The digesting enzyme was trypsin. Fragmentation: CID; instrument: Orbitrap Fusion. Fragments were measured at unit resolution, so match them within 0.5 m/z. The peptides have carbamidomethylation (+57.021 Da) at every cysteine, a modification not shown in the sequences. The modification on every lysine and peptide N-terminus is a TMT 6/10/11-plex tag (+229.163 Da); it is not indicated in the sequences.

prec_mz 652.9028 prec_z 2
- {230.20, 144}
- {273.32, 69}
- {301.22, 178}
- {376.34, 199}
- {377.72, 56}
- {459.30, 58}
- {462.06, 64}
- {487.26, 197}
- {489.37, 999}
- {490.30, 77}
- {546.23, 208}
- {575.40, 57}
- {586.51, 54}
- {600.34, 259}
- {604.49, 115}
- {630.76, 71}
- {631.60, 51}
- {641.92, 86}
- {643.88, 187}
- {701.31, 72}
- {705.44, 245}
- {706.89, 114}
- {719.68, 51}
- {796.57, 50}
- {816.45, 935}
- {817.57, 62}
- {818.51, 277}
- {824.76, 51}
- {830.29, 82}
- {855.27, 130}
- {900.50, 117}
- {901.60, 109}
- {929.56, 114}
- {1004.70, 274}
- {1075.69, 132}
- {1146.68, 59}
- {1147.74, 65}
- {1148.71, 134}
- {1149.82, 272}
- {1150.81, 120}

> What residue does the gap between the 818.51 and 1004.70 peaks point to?
The peaks are 186.19 apart, matching tryptophan (W) with residue mass 186.08.

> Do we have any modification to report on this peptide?
No, none to report.

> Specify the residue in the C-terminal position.
Lysine, written K.

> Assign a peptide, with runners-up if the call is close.
AWLTDIK - confident

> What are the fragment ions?
376.34 = y1, 489.37 = y2, 604.49 = y3, 705.44 = y4, 818.51 = y5, 1004.70 = y6, 301.22 = b1, 487.26 = b2, 600.34 = b3, 701.31 = b4, 816.45 = b5, 929.56 = b6, 586.51 = y3-H2O, 273.32 = a1, 459.30 = a2, 643.88 = parent-H2O++, 490.30 = y2 13C, 817.57 = b5 13C

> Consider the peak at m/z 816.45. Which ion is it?
You are looking at b5 at m/z 816.45, which corresponds to the first 5 residues (AWLTD), charge 1+.

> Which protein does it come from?
ABC transporter F family member 1 (PAPYR_3329, A0ABQ8UQK7), residues 307 to 313.

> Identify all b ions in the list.
b1, b2, b3, b4, b5 and b6.

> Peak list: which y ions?
y1, y2, y3, y4, y5 and y6.